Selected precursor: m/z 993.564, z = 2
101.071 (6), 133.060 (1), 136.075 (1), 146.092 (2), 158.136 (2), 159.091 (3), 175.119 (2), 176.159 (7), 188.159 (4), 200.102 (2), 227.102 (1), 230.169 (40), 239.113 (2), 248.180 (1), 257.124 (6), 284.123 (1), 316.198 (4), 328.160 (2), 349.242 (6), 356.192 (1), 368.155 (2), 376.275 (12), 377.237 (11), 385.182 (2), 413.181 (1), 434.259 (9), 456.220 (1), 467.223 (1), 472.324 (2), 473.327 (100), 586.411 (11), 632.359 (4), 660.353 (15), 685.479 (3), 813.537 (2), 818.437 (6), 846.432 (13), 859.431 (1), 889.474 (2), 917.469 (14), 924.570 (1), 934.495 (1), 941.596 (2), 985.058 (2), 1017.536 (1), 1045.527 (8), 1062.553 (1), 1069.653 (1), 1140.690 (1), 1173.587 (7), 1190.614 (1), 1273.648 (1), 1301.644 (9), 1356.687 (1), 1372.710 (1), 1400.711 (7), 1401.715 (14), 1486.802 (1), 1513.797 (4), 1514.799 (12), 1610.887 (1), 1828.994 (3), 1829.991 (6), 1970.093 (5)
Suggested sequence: (+229.16)-FGPEWAQQQVIPK(+229.16)
Probability: 0.99
Elemental formula: C88[13C]8H146N20[15N]2O23 | Calculated mass: 1985.1140 Da | Intensity explained: 80% | Backbone bonds with an ion: 11 of 12 | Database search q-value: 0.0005 | From protein: Phosphatase PP2A regulatory subunit A/Splicing factor 3B subunit 1-like HEAT repeat domain-containing protein (NEMVEDRAFT_v1g237453, A7SRI7) | Location: 473-485 | Organism: Nematostella vectensis | Order taken from the database: P3-E4
Interpreted peaks: 101.071 is Imm-Q; 159.091 is Imm-W; 200.102 is int(AQ); 227.102 is int(PE); 230.169 is whole tag; 257.124 is int(QQ); 284.123 is int(GPE); 328.160 is int(AQQ); 349.242 is a1; 356.192 is int(QQV); 376.275 is y1; 377.237 is b1; 385.182 is int(QQQ); 413.181 is int(PEW); 434.259 is b2; 456.220 is int(AQQQ); 473.327 is y2; 586.411 is y3; 632.359 is a4; 660.353 is b4; 685.479 is y4; 813.537 is y5; 818.437 is a5; 846.432 is b5; 889.474 is a6; 917.469 is b6; 924.570 is y6-17; 941.596 is y6; 1017.536 is a7; 1045.527 is b7; 1069.653 is y7; 1140.690 is y8; 1173.587 is b8; 1273.648 is a9; 1301.644 is b9; 1372.710 is a10; 1400.711 is b10; 1513.797 is b11

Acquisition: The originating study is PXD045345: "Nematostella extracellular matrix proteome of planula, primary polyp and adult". Organism: Nematostella vectensis. Sample details: material: decellularized mesoglea (extracellular matrix). The digesting enzyme was trypsin. Instrument used: Q Exactive.